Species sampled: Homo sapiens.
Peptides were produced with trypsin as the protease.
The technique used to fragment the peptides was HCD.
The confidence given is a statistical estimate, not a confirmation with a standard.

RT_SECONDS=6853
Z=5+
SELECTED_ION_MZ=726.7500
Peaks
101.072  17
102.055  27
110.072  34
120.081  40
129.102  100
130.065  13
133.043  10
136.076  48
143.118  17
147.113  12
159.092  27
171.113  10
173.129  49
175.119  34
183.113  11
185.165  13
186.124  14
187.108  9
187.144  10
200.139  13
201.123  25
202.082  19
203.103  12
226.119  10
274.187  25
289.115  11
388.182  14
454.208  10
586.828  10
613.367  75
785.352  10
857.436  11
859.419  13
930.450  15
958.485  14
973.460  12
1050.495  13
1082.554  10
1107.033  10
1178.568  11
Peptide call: NKETLGSEAVSSN[Deamidated]VIDYGHASKYGYTEDPLEVR (fairly high, 85%)
Modifications: deamidation on N13; Molecular formula: C157H241N41O58; Calculated mass: 3628.7169 Da; Bond coverage: 10 of 32; Organism: Homo sapiens; Measured neutral mass: 3628.714 Da
Fragment ions: 613.367 is y5, 136.076 is immonium Y, 175.119 is y1, 110.072 is immonium H, 102.055 is immonium E, 274.187 is y2, 930.450 is b9, 958.485 is y8, 859.419 is b8, 1050.495 is y18²⁺, 1178.568 is y10, 857.436 is y7, 1107.033 is y19²⁺, 226.119 is b2-NH3